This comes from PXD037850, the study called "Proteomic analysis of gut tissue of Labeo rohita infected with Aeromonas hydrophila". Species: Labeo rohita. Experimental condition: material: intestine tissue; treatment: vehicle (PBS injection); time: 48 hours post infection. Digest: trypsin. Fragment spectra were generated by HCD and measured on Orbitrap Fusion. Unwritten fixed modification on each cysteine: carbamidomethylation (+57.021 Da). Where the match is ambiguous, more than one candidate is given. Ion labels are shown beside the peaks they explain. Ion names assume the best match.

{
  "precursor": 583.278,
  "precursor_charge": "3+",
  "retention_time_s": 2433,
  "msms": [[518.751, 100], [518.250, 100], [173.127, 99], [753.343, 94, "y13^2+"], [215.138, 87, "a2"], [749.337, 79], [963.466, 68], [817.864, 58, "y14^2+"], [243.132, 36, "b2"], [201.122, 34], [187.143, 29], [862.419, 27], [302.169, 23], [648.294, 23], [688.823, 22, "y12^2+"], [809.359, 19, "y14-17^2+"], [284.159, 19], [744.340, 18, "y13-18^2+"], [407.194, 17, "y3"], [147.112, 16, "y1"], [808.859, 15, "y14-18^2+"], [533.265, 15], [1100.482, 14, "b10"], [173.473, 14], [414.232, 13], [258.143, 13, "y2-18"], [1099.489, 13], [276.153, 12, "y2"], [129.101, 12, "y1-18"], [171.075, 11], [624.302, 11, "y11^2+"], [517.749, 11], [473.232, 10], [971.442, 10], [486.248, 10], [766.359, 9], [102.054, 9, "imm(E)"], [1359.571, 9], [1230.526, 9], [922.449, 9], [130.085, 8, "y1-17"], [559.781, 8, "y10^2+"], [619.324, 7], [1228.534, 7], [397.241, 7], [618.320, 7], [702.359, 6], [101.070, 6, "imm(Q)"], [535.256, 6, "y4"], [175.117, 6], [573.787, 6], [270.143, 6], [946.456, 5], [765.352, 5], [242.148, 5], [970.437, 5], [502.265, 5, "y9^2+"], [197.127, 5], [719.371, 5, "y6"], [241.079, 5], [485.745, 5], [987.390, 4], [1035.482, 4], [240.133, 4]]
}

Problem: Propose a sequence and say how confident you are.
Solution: LEEEEDRGAALQMEK, confident